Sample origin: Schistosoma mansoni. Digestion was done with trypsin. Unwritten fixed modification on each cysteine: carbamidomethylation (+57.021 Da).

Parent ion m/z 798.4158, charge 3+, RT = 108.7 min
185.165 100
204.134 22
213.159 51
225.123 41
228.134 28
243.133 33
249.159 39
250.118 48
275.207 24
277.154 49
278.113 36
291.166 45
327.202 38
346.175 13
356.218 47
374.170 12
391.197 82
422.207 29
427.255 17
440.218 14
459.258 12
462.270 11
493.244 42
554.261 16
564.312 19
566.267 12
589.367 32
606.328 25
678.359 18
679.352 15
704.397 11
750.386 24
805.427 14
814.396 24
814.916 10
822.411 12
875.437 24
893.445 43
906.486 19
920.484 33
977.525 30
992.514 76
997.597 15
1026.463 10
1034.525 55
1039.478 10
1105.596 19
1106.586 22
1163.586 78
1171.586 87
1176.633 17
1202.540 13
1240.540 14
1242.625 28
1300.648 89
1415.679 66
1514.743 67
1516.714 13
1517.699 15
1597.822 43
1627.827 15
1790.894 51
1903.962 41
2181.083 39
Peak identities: {"275.207": "y(2) +KK", "589.367": "y(5) +SNL", "704.397": "y(6) +D", "906.486": "y(8) +TT", "977.525": "y(9) +A", "1163.586": "y(11) +GE", "1300.648": "y(12) +H", "1415.679": "y(13) +D", "1514.743": "y(14) +V", "1627.827": "y(15) +I", "1790.894": "y(16) +Y", "1903.962": "y(17) +L", "2181.083": "y(19) +NY", "213.159": "b(2) +VL", "327.202": "b(3) +N", "185.165": "a(2)", "391.197": "int(LNY)", "440.218": "int(YLY)", "554.261": "int(NYLY)"}
Suggested sequence: VLNYLYIVDHGEATTDSNLKK
Assignment confidence: almost certain
Could also be: none close
Modified residues: none; Calculated monoisotopic mass: 2392.2274 Da; Error: -0.8 ppm; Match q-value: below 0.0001; Measured neutral mass: 2392.226 Da; Order not fixed by the main ion series: V1-L2, G11-E12, S17-L19